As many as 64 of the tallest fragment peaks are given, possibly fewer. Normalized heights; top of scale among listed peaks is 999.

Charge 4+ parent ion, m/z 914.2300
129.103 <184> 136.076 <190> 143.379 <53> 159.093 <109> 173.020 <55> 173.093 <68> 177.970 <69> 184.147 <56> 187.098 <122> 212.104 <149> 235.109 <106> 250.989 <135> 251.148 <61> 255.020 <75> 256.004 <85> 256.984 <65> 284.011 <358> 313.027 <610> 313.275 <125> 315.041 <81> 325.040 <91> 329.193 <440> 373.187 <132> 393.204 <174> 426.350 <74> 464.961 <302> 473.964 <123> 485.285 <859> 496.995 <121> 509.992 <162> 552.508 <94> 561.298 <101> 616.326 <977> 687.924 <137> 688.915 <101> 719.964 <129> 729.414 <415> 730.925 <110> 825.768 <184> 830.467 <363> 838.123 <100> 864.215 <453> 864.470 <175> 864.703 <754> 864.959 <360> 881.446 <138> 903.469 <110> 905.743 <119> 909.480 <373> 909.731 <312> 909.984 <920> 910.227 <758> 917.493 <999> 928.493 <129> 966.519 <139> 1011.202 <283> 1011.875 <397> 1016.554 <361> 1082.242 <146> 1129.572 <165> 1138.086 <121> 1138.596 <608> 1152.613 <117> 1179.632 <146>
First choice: EAPNPIHLTVDTSLQN(+0.98)GRMSIKAYVSTLMGVPGR
Confidence: 35%
Not ruled out: EAPN(+0.98)PIHLTVDTSLQNGRMSIKAYVSTLMGVPGR, 15%; EAPNPIHLTVDTSLQ(+0.98)NGRMSIKAYVSTLMGVPGR, 10%; anything else, 40%
Measured neutral mass: 3652.891 Da
Peak annotations, taking the likeliest candidate: 329.193 (y3) | 485.285 (y5) | 616.326 (y6) | 729.414 (y7) | 830.467 (y8) | 917.493 (y9) | 1016.554 (y10) | 1179.632 (y11) | 864.215 (y32⁴⁺) | 1138.596 (b21²⁺) | 825.768 (b23³⁺) | 1129.572 (b21-H2O²⁺) | 173.093 (a2) | 909.731 (precursor-H2O⁴⁺) | 909.984 (precursor-NH3⁴⁺) | 136.076 (imm Y) | 864.470 (y32⁴⁺ 13C) | 910.227 (precursor-NH3⁴⁺ 13C)

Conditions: The sample was obtained from Homo sapiens. Proteolysis: trypsin. These are HCD spectra.